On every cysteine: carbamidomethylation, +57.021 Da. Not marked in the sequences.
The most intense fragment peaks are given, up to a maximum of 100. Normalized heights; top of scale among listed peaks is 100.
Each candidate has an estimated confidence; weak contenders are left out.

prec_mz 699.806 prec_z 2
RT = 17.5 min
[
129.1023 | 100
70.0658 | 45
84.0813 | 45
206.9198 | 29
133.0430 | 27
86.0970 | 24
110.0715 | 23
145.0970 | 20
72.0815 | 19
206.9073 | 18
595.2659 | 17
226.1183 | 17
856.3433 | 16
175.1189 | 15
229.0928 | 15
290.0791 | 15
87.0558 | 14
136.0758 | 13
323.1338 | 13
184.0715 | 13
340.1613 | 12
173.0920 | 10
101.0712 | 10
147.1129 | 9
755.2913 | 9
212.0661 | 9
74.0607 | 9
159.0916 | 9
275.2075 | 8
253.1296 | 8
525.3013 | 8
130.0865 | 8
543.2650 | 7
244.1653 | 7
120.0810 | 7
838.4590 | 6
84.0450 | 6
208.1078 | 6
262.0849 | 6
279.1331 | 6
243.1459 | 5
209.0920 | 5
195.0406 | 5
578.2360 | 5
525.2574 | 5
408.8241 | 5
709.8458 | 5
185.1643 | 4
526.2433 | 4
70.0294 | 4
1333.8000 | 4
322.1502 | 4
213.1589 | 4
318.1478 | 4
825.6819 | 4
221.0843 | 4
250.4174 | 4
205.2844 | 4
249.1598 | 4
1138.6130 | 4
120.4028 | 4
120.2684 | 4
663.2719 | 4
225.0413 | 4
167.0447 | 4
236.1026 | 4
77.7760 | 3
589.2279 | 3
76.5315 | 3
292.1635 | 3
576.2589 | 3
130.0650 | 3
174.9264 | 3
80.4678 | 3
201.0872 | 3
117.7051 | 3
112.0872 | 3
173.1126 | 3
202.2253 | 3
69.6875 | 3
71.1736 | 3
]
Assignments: 175.1189 y(1) +R, 595.2659 y(4) +PYC, 755.2913 y(5) +C, 856.3433 y(6) +T, 229.0928 b(2) +NN, 543.2650 b(4) +KW, 578.2360 y(4)-NH3, 212.0661 b(2)-NH3, 340.1613 b(3)-NH3, 525.2574 b(4)-H2O, 526.2433 b(4)-NH3, 87.0558 a(1), 576.2589 internal-KWTC, 70.0658 imm(P), 74.0607 imm(T), 84.0813 imm(K-NH3), 112.0872 imm(R-NH3), 133.0430 imm(C(cam)), 136.0758 imm(Y), 159.0916 imm(W)
Putative IDs:
1) NNKWTCPYCR - 0.99
Formula: C59H87N19O17S2 | Calculated mass: 1397.5969 Da | Share of listed intensity explained: 35% | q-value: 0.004 | Protein: E3 ubiquitin-protein ligase RNF125 (Rnf125, Q9D9R0) | Location: 68-77 | Protein's organism: Mus musculus | Peptide ends: one end was not made by the enzyme

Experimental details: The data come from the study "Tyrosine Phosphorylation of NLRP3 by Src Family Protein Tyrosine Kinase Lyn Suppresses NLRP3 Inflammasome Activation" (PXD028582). organism=Mus musculus. The protease here was trypsin. Spectrometer: Q Exactive HF.